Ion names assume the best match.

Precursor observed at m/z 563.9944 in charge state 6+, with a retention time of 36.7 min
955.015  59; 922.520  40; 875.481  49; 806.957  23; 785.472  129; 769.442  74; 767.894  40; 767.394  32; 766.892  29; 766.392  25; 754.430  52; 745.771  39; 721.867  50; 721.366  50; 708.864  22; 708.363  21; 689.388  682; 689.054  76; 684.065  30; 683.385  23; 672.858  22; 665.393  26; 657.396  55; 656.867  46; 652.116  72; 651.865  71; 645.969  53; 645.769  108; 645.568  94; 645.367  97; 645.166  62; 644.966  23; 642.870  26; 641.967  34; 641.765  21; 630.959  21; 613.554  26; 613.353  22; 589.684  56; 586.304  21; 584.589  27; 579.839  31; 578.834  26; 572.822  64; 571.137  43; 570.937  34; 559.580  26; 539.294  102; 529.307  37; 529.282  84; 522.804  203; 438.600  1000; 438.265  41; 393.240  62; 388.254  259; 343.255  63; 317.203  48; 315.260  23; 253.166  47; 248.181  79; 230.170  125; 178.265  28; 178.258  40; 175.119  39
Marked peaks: y1 at 175.12 | y5++ at 388.25 | y8++ at 522.80 | y10++ at 657.40 | y10+++ at 438.60 | y13++ at 806.96 | y17+++ at 745.77 | b1 at 317.20 | b3 at 529.28 | b4 at 586.30 | b6++ at 529.31 | b7++ at 572.82 | b9++ at 656.87 | b11+++ at 589.68 | b14+++ at 689.39 | PK[TMT6plex]PSD internal at 754.43 | tag ion at 230.17
ID: [TMT6plex]-SPDGNK[TMT6plex]SPAPK[TMT6plex]PSDLRPGDVSGK[TMT6plex]R (fairly confident, 90%)
Mods: a TMT 6/10/11-plex tag on the N-terminus, a TMT 6/10/11-plex tag on K6, a TMT 6/10/11-plex tag on K11 and a TMT 6/10/11-plex tag on K23 | Theoretical neutral mass: 3377.9191 Da | Precursor error: +1.1 ppm | Bonds covered: 11 of 23 | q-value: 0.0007 | Measured neutral mass: 3377.923 Da | Order taken from the database: P2-D3, N5-K6, P8-A9, P10-K11, P12-D14, L15-R16, P17-D19, V20-K23

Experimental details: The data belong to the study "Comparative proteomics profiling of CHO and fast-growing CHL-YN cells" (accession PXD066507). Derived from Cricetulus griseus. Conditions of this sample: tmt channels: CHO-K1-IgG cells, CHL-YN-IgG cells, lung tissue (triplicates); fraction: 12. The proteins were cleaved with trypsin. Acquisition: HCD on Orbitrap Fusion Lumos.